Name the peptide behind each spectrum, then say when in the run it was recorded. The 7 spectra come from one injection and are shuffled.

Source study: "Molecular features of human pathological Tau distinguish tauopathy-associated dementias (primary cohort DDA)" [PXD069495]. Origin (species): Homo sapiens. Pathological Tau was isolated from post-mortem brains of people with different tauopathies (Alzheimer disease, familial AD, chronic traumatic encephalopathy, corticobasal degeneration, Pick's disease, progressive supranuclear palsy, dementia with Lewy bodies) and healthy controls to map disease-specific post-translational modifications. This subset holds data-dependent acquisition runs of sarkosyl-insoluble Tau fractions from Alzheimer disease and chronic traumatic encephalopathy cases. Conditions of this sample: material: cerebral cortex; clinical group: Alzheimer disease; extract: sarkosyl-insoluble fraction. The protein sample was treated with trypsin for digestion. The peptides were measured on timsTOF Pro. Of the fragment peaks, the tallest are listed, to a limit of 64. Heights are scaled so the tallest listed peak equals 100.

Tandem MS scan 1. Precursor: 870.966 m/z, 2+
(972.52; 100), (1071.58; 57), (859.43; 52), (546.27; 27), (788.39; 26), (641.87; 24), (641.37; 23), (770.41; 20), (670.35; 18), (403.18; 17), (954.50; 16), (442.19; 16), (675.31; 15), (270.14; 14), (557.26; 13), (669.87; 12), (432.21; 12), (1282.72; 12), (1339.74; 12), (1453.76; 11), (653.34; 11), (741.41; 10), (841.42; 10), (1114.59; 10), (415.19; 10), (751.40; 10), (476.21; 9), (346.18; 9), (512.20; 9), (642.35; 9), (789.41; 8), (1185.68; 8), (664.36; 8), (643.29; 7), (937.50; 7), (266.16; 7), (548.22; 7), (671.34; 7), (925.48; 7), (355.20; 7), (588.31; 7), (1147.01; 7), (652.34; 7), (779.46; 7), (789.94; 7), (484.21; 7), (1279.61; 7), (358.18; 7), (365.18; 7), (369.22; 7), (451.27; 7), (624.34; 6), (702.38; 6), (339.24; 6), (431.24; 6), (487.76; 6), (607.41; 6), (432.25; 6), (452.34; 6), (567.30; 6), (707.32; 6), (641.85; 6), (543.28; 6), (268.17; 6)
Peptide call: SSLDGPIVLAIEDFHK
Probability correct: 0.99
Marked peaks:
(972.52; 100) y8, (1071.58; 57) y9, (859.43; 52) y7, (546.27; 27) y4, (788.39; 26) y6, (641.87; 24) y11++ iso1, (641.37; 23) y11++, (770.41; 20) none, (670.35; 18) b7, (403.18; 17) b4, (954.50; 16) y8-H2O, (442.19; 16) b5-H2O, (675.31; 15) y5, (270.14; 14) b3-H2O, (557.26; 13) b6, (669.87; 12) y12++, (432.21; 12) none, (1282.72; 12) none, (1339.74; 12) none, (1453.76; 11) y13, (653.34; 11) none, (741.41; 10) none, (841.42; 10) y7-H2O, (1114.59; 10) none, (415.19; 10) none, (751.40; 10) b8-H2O, (476.21; 9) none, (346.18; 9) none, (512.20; 9) none, (642.35; 9) none, (789.41; 8) none, (1185.68; 8) none, (664.36; 8) none, (643.29; 7) none, (937.50; 7) none, (266.16; 7) y2-H2O, (548.22; 7) none, (671.34; 7) none, (925.48; 7) none, (355.20; 7) none, (588.31; 7) none, (1147.01; 7) none, (652.34; 7) b7-H2O, (779.46; 7) none, (789.94; 7) none, (484.21; 7) none, (1279.61; 7) none, (358.18; 7) none, (365.18; 7) none, (369.22; 7) none, (451.27; 7) none, (624.34; 6) none, (702.38; 6) none, (339.24; 6) none, (431.24; 6) y3, (487.76; 6) none, (607.41; 6) none, (432.25; 6) none, (452.34; 6) none, (567.30; 6) none, (707.32; 6) none, (641.85; 6) none, (543.28; 6) none, (268.17; 6) none
Eluted at 95.3 min

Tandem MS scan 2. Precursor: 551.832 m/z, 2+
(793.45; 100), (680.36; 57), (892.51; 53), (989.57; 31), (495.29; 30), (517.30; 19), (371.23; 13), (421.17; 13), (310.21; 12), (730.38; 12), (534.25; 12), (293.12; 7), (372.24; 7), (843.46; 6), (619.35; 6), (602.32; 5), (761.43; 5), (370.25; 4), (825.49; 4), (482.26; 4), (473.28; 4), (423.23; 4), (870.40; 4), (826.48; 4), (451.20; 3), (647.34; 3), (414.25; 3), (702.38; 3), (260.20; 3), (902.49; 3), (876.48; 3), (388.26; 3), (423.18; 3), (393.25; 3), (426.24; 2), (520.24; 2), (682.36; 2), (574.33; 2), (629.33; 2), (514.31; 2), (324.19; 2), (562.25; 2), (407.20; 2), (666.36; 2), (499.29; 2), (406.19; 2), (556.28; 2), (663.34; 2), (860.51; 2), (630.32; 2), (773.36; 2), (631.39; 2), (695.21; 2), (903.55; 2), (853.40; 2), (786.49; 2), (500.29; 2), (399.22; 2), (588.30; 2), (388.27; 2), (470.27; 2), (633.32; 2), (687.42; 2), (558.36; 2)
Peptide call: IPVLYEQLK
Probability correct: 0.99
Marked peaks:
(793.45; 100) y6, (680.36; 57) y5, (892.51; 53) y7, (989.57; 31) y8, (495.29; 30) y8++, (517.30; 19) y4, (371.23; 13) y3-NH3, (421.17; 13) internal YEQ, (310.21; 12) b3, (730.38; 12) internal PVLYEQ, (534.25; 12) internal LYEQ, (293.12; 7) none, (372.24; 7) none, (843.46; 6) b7, (619.35; 6) none, (602.32; 5) internal PVLYE, (761.43; 5) none, (370.25; 4) none, (825.49; 4) none, (482.26; 4) none, (473.28; 4) internal PVLY, (423.23; 4) none, (870.40; 4) none, (826.48; 4) none, (451.20; 3) none, (647.34; 3) none, (414.25; 3) none, (702.38; 3) none, (260.20; 3) y2, (902.49; 3) none, (876.48; 3) none, (388.26; 3) y3, (423.18; 3) none, (393.25; 3) none, (426.24; 2) none, (520.24; 2) none, (682.36; 2) none, (574.33; 2) none, (629.33; 2) none, (514.31; 2) none, (324.19; 2) none, (562.25; 2) none, (407.20; 2) none, (666.36; 2) none, (499.29; 2) none, (406.19; 2) none, (556.28; 2) none, (663.34; 2) y5-NH3, (860.51; 2) none, (630.32; 2) none, (773.36; 2) none, (631.39; 2) none, (695.21; 2) none, (903.55; 2) none, (853.40; 2) none, (786.49; 2) none, (500.29; 2) none, (399.22; 2) none, (588.30; 2) none, (388.27; 2) none, (470.27; 2) none, (633.32; 2) none, (687.42; 2) none, (558.36; 2) none
Eluted at 58.2 min

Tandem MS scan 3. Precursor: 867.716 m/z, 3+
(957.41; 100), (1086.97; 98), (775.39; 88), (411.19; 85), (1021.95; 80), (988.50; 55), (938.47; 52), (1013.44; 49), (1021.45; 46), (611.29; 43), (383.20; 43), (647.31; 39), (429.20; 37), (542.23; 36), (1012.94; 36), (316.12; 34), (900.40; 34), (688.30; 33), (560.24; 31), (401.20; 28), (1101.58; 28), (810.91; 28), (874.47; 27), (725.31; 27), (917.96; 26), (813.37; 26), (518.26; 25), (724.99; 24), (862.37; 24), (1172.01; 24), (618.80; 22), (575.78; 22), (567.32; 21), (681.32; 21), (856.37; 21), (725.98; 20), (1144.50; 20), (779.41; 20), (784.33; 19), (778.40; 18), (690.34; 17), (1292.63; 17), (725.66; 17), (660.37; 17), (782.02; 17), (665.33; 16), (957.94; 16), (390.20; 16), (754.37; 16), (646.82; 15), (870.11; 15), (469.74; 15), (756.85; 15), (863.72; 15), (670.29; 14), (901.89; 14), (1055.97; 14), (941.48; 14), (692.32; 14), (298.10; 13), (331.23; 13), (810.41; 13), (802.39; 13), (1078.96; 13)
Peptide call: EEGLMQNC(pam)NQM(ox)HASYLFQQDK
Probability correct: 0.99
Marked peaks:
(957.41; 100) y15++, (1086.97; 98) y17++, (775.39; 88) none, (411.19; 85) b4-H2O, (1021.95; 80) y16++ iso1, (988.50; 55) none, (938.47; 52) none, (1013.44; 49) y16-NH3++ iso1, (1021.45; 46) y16++, (611.29; 43) none, (383.20; 43) none, (647.31; 39) y5-H2O, (429.20; 37) b4, (542.23; 36) b5-H2O, (1012.94; 36) y16-NH3++, (316.12; 34) b3, (900.40; 34) y14++, (688.30; 33) b6, (560.24; 31) b5, (401.20; 28) a4, (1101.58; 28) none, (810.91; 28) none, (874.47; 27) none, (725.31; 27) none, (917.96; 26) none, (813.37; 26) y13++, (518.26; 25) y4, (724.99; 24) none, (862.37; 24) none, (1172.01; 24) y19++, (618.80; 22) y10++, (575.78; 22) none, (567.32; 21) none, (681.32; 21) none, (856.37; 21) none, (725.98; 20) none, (1144.50; 20) none, (779.41; 20) none, (784.33; 19) b7-H2O, (778.40; 18) y6, (690.34; 17) none, (1292.63; 17) none, (725.66; 17) none, (660.37; 17) none, (782.02; 17) none, (665.33; 16) y5, (957.94; 16) none, (390.20; 16) y3, (754.37; 16) none, (646.82; 15) none, (870.11; 15) none, (469.74; 15) none, (756.85; 15) none, (863.72; 15) none, (670.29; 14) b6-H2O, (901.89; 14) none, (1055.97; 14) none, (941.48; 14) y7, (692.32; 14) y11++, (298.10; 13) b3-H2O, (331.23; 13) none, (810.41; 13) none, (802.39; 13) none, (1078.96; 13) none
Eluted at 51.2 min

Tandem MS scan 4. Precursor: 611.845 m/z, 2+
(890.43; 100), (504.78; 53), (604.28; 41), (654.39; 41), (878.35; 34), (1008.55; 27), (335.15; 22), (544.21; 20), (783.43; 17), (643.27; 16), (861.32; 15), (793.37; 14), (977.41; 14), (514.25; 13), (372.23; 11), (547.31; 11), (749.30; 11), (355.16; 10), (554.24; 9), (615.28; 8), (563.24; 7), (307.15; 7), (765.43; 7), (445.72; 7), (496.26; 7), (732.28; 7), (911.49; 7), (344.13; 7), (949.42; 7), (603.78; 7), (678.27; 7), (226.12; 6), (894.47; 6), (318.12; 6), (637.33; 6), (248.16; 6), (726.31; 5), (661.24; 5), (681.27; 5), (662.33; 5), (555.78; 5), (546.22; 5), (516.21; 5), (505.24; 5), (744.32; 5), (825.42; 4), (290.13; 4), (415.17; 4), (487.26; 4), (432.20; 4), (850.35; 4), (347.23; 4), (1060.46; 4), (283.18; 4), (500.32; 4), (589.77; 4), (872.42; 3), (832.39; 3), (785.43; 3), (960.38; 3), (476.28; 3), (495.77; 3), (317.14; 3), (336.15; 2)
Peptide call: TLPQEPGKPQK
Probability correct: 0.99
Marked peaks:
(890.43; 100) none, (504.78; 53) y9++, (604.28; 41) none, (654.39; 41) y6, (878.35; 34) none, (1008.55; 27) y9, (335.15; 22) none, (544.21; 20) none, (783.43; 17) y7, (643.27; 16) none, (861.32; 15) none, (793.37; 14) none, (977.41; 14) none, (514.25; 13) none, (372.23; 11) y3, (547.31; 11) none, (749.30; 11) none, (355.16; 10) internal PQE, (554.24; 9) none, (615.28; 8) none, (563.24; 7) none, (307.15; 7) none, (765.43; 7) y7-H2O, (445.72; 7) none, (496.26; 7) y9-NH3++, (732.28; 7) none, (911.49; 7) y8, (344.13; 7) none, (949.42; 7) none, (603.78; 7) none, (678.27; 7) none, (226.12; 6) none, (894.47; 6) y8-NH3, (318.12; 6) none, (637.33; 6) internal PQEPGK, (248.16; 6) none, (726.31; 5) none, (661.24; 5) none, (681.27; 5) none, (662.33; 5) none, (555.78; 5) none, (546.22; 5) none, (516.21; 5) none, (505.24; 5) none, (744.32; 5) none, (825.42; 4) none, (290.13; 4) none, (415.17; 4) none, (487.26; 4) none, (432.20; 4) none, (850.35; 4) none, (347.23; 4) none, (1060.46; 4) none, (283.18; 4) internal PGK, (500.32; 4) y4, (589.77; 4) none, (872.42; 3) none, (832.39; 3) none, (785.43; 3) none, (960.38; 3) none, (476.28; 3) none, (495.77; 3) y9-H2O++, (317.14; 3) none, (336.15; 2) none
Eluted at 14.8 min

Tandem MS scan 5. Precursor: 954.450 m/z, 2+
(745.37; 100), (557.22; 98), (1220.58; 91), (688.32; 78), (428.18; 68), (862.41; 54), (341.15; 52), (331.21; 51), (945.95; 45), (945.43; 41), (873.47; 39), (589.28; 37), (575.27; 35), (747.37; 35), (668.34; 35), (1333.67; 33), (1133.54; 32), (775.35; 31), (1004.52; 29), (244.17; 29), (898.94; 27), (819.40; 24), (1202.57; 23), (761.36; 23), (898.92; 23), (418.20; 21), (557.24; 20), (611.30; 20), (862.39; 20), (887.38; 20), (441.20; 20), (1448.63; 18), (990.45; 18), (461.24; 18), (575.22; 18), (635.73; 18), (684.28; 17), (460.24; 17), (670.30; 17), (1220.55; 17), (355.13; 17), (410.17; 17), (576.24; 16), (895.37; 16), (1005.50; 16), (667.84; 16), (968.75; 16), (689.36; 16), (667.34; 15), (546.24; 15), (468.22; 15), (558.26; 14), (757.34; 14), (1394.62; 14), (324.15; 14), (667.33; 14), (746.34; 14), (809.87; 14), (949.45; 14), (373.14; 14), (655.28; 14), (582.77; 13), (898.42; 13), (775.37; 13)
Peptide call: (ac)-AASSSEISEMKGVEESPK
Probability correct: 0.99
Marked peaks:
(745.37; 100) y7, (557.22; 98) b6-H2O, (1220.58; 91) y11, (688.32; 78) b7, (428.18; 68) b5-H2O, (862.41; 54) y16++, (341.15; 52) b4-H2O, (331.21; 51) none, (945.95; 45) prec-NH3++, (945.43; 41) prec-H2O++, (873.47; 39) y8, (589.28; 37) y5, (575.27; 35) none, (747.37; 35) none, (668.34; 35) none, (1333.67; 33) y12, (1133.54; 32) y10, (775.35; 31) b8, (1004.52; 29) y9, (244.17; 29) y2, (898.94; 27) none, (819.40; 24) none, (1202.57; 23) y11-H2O, (761.36; 23) none, (898.92; 23) none, (418.20; 21) none, (557.24; 20) none, (611.30; 20) none, (862.39; 20) none, (887.38; 20) none, (441.20; 20) none, (1448.63; 18) none, (990.45; 18) none, (461.24; 18) none, (575.22; 18) none, (635.73; 18) none, (684.28; 17) none, (460.24; 17) y4, (670.30; 17) b7-H2O, (1220.55; 17) b12, (355.13; 17) none, (410.17; 17) none, (576.24; 16) none, (895.37; 16) none, (1005.50; 16) none, (667.84; 16) y12++ iso1, (968.75; 16) none, (689.36; 16) none, (667.34; 15) none, (546.24; 15) none, (468.22; 15) none, (558.26; 14) none, (757.34; 14) b8-H2O, (1394.62; 14) none, (324.15; 14) none, (667.33; 14) y12++, (746.34; 14) none, (809.87; 14) none, (949.45; 14) none, (373.14; 14) none, (655.28; 14) none, (582.77; 13) none, (898.42; 13) none, (775.37; 13) y14++
Eluted at 48.4 min

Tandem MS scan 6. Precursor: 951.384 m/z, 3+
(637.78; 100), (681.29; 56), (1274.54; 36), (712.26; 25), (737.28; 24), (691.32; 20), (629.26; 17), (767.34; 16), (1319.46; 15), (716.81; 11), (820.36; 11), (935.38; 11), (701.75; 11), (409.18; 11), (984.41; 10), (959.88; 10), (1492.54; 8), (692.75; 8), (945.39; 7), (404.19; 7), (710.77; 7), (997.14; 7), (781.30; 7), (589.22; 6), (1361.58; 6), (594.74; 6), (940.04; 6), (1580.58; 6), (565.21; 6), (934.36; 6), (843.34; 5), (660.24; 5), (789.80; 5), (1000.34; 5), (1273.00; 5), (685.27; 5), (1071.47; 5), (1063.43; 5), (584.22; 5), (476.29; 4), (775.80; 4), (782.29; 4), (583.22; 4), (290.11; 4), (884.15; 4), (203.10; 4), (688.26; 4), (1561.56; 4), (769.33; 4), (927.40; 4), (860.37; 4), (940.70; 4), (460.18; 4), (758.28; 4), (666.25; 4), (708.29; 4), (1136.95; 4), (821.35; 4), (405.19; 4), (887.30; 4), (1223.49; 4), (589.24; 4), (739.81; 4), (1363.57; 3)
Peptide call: GSYTC(pam)EC(pam)NDGFTASPNQDEC(pam)LDNR
Probability correct: 0.99
Marked peaks:
(637.78; 100) y10++, (681.29; 56) y11++, (1274.54; 36) y10, (712.26; 25) b6, (737.28; 24) none, (691.32; 20) y5, (629.26; 17) y10-NH3++, (767.34; 16) y13++, (1319.46; 15) b11, (716.81; 11) y12++, (820.36; 11) y6, (935.38; 11) y7, (701.75; 11) none, (409.18; 11) b4, (984.41; 10) none, (959.88; 10) none, (1492.54; 8) none, (692.75; 8) none, (945.39; 7) prec-H2O+++, (404.19; 7) y3, (710.77; 7) none, (997.14; 7) none, (781.30; 7) none, (589.22; 6) none, (1361.58; 6) y11, (594.74; 6) none, (940.04; 6) none, (1580.58; 6) none, (565.21; 6) b5-H2O, (934.36; 6) none, (843.34; 5) none, (660.24; 5) none, (789.80; 5) none, (1000.34; 5) b8, (1273.00; 5) y21++, (685.27; 5) none, (1071.47; 5) none, (1063.43; 5) y8, (584.22; 5) none, (476.29; 4) none, (775.80; 4) none, (782.29; 4) none, (583.22; 4) b5, (290.11; 4) b3-H2O, (884.15; 4) none, (203.10; 4) none, (688.26; 4) none, (1561.56; 4) b14-NH3, (769.33; 4) none, (927.40; 4) none, (860.37; 4) y15-H2O++, (940.70; 4) none, (460.18; 4) none, (758.28; 4) internal PNQDEC(pam), (666.25; 4) none, (708.29; 4) y12-NH3++, (1136.95; 4) none, (821.35; 4) none, (405.19; 4) none, (887.30; 4) none, (1223.49; 4) none, (589.24; 4) y9++, (739.81; 4) none, (1363.57; 3) none
Eluted at 47.4 min

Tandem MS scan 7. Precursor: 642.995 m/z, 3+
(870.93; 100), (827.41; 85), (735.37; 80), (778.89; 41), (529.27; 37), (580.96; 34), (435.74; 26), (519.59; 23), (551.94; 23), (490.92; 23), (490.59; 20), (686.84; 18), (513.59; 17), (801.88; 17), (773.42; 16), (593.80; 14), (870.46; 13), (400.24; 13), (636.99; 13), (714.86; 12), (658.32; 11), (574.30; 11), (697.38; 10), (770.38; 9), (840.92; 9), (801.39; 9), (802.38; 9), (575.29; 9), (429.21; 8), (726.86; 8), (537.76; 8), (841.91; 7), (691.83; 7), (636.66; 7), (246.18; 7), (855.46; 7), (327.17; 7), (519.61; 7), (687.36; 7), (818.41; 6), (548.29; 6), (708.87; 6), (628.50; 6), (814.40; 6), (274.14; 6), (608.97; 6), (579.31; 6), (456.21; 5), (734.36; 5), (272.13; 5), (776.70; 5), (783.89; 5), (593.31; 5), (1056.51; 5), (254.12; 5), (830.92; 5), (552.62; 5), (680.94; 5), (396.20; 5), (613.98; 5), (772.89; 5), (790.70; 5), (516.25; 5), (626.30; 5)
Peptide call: SVSPSPSVLSEGRDEPQR
Probability correct: 0.99
Marked peaks:
(870.93; 100) y16++, (827.41; 85) y15++, (735.37; 80) y13++, (778.89; 41) y14++, (529.27; 37) y4, (580.96; 34) y16+++, (435.74; 26) none, (519.59; 23) none, (551.94; 23) y15+++, (490.92; 23) none, (490.59; 20) none, (686.84; 18) y12++, (513.59; 17) none, (801.88; 17) none, (773.42; 16) none, (593.80; 14) y10++, (870.46; 13) none, (400.24; 13) none, (636.99; 13) none, (714.86; 12) none, (658.32; 11) none, (574.30; 11) none, (697.38; 10) none, (770.38; 9) y14-NH3++, (840.92; 9) none, (801.39; 9) none, (802.38; 9) none, (575.29; 9) none, (429.21; 8) y7++, (726.86; 8) y13-NH3++, (537.76; 8) none, (841.91; 7) none, (691.83; 7) none, (636.66; 7) none, (246.18; 7) none, (855.46; 7) none, (327.17; 7) none, (519.61; 7) none, (687.36; 7) none, (818.41; 6) y15-H2O++, (548.29; 6) none, (708.87; 6) none, (628.50; 6) none, (814.40; 6) none, (274.14; 6) b3, (608.97; 6) none, (579.31; 6) none, (456.21; 5) none, (734.36; 5) none, (272.13; 5) internal SPS, (776.70; 5) none, (783.89; 5) none, (593.31; 5) none, (1056.51; 5) none, (254.12; 5) none, (830.92; 5) none, (552.62; 5) none, (680.94; 5) none, (396.20; 5) none, (613.98; 5) y17+++, (772.89; 5) none, (790.70; 5) none, (516.25; 5) none, (626.30; 5) y5-H2O
Eluted at 35.5 min